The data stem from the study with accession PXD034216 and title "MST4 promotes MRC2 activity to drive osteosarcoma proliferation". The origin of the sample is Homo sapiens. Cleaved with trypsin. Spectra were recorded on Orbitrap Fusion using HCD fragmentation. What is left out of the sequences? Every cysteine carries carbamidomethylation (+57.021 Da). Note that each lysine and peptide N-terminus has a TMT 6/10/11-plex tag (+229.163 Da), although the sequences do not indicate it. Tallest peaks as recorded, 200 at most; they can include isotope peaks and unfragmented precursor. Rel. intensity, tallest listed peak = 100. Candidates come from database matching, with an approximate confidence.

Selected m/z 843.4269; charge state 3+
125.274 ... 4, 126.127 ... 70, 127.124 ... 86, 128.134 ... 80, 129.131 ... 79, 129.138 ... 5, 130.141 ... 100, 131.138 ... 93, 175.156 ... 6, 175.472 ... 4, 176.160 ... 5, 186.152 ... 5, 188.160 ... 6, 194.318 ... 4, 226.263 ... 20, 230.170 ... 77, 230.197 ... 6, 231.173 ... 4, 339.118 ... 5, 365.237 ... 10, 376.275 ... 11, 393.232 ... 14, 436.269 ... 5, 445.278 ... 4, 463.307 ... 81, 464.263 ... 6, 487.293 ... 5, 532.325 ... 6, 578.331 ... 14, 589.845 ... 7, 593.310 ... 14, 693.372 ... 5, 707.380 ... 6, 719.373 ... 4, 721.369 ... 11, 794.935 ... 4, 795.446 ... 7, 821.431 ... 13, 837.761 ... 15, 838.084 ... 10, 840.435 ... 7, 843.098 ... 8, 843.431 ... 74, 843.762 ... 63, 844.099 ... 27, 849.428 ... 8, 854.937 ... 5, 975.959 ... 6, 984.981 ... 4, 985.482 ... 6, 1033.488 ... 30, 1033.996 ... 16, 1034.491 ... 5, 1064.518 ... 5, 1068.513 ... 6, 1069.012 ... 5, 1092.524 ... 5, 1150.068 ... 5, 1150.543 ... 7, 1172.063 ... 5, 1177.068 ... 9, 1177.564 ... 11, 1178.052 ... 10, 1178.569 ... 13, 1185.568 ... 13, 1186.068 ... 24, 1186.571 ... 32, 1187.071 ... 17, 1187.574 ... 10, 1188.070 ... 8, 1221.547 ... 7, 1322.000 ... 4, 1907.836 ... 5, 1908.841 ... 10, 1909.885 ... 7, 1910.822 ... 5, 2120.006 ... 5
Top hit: YAEQQNEEEKNEN[+0.9840]SK
Confidence: almost certain
Elemental formula: C98[13C]12H173N24[15N]3O40
Intensity explained: 77%
Backbone bonds with an ion: 13 of 14
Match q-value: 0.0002
Source protein: ATP-dependent RNA helicase DHX29 (DHX29, Q7Z478)
Protein's organism: Homo sapiens
Residues the ladder does not order: N6-E7
Fragment annotation:
126.127: reporter ion
127.124: reporter ion
128.134: reporter ion
129.131: reporter ion
129.138: reporter ion
130.141: reporter ion
131.138: reporter ion
230.170: cleaved tag
231.173: cleaved tag+i
365.237: a1
376.275: y1
393.232: b1
436.269: a2
463.307: y2
464.263: b2
578.331: y3
589.845: y6²⁺
593.310: b3
693.372: a4
707.380: y4
721.369: b4
821.431: y5
837.761: precursor-NH3³⁺
840.435: y10²⁺
843.431: precursor³⁺
843.762: precursor³⁺+i
844.099: precursor³⁺+2i
849.428: b5
975.959: b12²⁺
1033.488: b13²⁺
1033.996: b13²⁺+i
1034.491: b13²⁺+2i
1064.518: a7
1068.513: y14²⁺
1069.012: y14²⁺+i
1092.524: b7
1221.547: b8